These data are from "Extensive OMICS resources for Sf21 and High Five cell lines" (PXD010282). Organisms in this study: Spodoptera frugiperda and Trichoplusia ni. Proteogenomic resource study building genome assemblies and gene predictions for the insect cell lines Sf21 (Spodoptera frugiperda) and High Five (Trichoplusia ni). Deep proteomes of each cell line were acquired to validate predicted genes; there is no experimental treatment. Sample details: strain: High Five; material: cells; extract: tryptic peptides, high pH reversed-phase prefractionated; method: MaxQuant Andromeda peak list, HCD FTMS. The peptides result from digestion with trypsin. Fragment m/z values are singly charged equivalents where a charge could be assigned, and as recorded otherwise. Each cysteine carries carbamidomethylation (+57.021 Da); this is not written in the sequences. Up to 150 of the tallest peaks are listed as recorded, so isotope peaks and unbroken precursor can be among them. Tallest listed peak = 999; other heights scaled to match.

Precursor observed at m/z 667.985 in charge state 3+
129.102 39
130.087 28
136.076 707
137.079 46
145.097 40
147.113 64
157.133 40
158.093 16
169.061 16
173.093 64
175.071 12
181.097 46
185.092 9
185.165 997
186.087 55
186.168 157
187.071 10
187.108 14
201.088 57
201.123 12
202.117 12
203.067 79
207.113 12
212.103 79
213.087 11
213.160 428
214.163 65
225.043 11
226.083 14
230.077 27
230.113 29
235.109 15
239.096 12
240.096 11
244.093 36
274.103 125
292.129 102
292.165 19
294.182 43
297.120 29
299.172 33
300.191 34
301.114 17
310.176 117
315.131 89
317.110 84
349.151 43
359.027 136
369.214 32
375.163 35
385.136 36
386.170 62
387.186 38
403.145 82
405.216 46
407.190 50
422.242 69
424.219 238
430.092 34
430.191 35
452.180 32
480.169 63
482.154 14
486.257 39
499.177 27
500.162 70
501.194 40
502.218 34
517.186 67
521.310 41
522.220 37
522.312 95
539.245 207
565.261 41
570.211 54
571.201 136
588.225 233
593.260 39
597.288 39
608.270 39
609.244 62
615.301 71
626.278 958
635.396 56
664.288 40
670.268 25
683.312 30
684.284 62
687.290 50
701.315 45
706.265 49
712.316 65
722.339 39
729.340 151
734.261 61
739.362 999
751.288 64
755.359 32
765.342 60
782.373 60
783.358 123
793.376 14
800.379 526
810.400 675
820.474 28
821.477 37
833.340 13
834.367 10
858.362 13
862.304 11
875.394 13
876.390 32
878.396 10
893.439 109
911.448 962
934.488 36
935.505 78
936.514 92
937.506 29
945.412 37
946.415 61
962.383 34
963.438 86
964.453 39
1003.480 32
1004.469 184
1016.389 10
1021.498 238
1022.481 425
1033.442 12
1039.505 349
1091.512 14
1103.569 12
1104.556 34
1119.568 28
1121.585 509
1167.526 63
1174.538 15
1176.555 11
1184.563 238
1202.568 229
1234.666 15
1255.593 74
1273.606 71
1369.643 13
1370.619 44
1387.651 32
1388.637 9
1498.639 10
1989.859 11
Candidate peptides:
1. LVSDAENAYQTAISDNYK: 0.99
Modifications: none
Monoisotopic mass: 2000.9327 Da
Share of listed intensity explained: 75%
Cleavages seen: 15 of 17
Protein: F-actin-capping protein subunit alpha (LOC113502320, A0A7E5WH02)
Protein positions: 235-252
Residues whose order the peaks leave open: L1-V2, D4-A5
Ion assignments: 129.102 [y1-H2O], 130.087 [y1-NH3], 136.076 [imm Y], 137.079 [imm Y M+1], 145.097 [int. TA-CO], 147.113 [y1], 158.093 [int. NA-CO], 173.093 [int. TA], 175.071 [int. SD-CO], 185.165 [a2], 186.087 [int. NA], 186.168 [a2 M+1], 187.071 [int. DA], 187.108 [int. VS], 201.088 [int. AE], 201.123 [int. IS], 202.117 [int. QT-CO], 203.067 [int. SD], 207.113 [int. AY-CO], 212.103 [int. QT-H2O], 213.160 [b2], 214.163 [b2 M+1], 226.083 [int. EN-H2O], 230.077 [int. DN], 230.113 [int. QT], 235.109 [int. AY], 244.093 [int. EN], 274.103 [int. SDA], 292.129 [int. YQ], 292.165 [y2-H2O], 297.120 [int. AEN-H2O], 300.191 [b3], 310.176 [y2], 315.131 [int. AEN], 317.110 [int. SDN], 349.151 [int. NAY], 386.170 [int. AENA], 387.186 [int. AISD], 403.145 [int. SDAE], 407.190 [y3-NH3], 424.219 [y3], 430.191 [int. ISDN], 486.257 [b5], 522.220 [y4-NH3], 539.245 [y4], 597.288 [b6-H2O], 608.270 [y5-H2O], 615.301 [b6], 626.278 [y5], 712.316 [b7-NH3], 722.339 [y6-NH3], 729.340 [b7], 739.362 [y6], 782.373 [b8-H2O], 783.358 [b8-NH3], 793.376 [y7-NH3], 800.379 [b8], 810.400 [y7], 893.439 [y8-H2O], 911.448 [y8], 946.415 [b9-NH3], 963.438 [b9], 1021.498 [y9-H2O], 1022.481 [y9-NH3], 1039.505 [y9], 1174.538 [b11-H2O], 1184.563 [y10-H2O], 1202.568 [y10], 1255.593 [y11-H2O], 1273.606 [y11], 1369.643 [y12-H2O], 1370.619 [y12-NH3], 1387.651 [y12]